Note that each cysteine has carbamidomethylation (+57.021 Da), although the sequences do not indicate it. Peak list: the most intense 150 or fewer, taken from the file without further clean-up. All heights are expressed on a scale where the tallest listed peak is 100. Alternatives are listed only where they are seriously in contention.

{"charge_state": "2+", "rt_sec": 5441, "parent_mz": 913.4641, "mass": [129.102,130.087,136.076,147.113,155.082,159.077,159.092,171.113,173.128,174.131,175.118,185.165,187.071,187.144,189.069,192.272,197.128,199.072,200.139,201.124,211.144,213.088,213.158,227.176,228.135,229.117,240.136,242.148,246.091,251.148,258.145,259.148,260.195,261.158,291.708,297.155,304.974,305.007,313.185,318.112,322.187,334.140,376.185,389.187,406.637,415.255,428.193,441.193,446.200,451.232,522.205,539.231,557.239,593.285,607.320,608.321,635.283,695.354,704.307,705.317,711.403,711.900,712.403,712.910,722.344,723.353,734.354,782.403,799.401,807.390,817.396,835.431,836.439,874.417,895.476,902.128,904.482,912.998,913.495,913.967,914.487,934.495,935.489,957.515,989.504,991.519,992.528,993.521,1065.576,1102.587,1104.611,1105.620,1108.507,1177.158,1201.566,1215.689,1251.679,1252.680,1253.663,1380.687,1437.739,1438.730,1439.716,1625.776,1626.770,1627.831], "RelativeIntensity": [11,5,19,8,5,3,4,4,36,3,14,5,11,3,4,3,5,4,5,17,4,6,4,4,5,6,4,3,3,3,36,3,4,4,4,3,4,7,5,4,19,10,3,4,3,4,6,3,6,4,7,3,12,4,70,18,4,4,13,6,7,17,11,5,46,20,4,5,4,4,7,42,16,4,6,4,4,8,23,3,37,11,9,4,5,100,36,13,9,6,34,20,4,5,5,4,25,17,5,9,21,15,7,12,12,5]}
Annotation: 991.52 is y9, 607.32 is y5, 722.34 is y6, 835.43 is y7, 992.53 is y9 isotope, 173.13 is a2, 258.15 is b3, 1104.61 is y10, 1251.68 is y11, 1437.74 is y13, 1105.62 is y10 isotope, 723.35 is y6 isotope, 322.19 is y2, 608.32 is y5 isotope, 201.12 is b2, 1252.68 is y11 isotope, 836.44 is y7 isotope, 1438.73 is y13 isotope, 175.12 is y1, 704.31 is b7-H2O, 1626.77 is y15 isotope, 557.24 is b6-H2O, 1625.78 is y15, 187.07 is internal-GE, 934.50 is y8, 334.14 is internal-GEF, 817.40 is b8-H2O, 229.12 is internal-LN[+0.9840], 705.32 is b7-H2O isotope, 446.20 is b5, 428.19 is b5-H2O, 185.17 is internal-VL-CO, 171.11 is internal-IG, 189.07 is internal-GM, 261.16 is internal-FI, 874.42 is b9-H2O, 213.16 is internal-VL, 451.23 is y3, 389.19 is b4, 318.11 is internal-MGE, 240.14 is b3-H2O, 376.19 is internal-VEF, 246.09 is internal-GMG, 259.15 is b3 isotope, 174.13 is a2 isotope, 159.08 is internal-GE-CO
Match: TVGMGEFIGVLN[+0.9840]GVEFR (very high)
Modified residues: deamidation on N12; Residues whose order the peaks leave open: T1-V2, G13-V14

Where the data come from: The digest was prepared with trypsin. Precursors were fragmented using HCD; instrument: Q Exactive HF-X.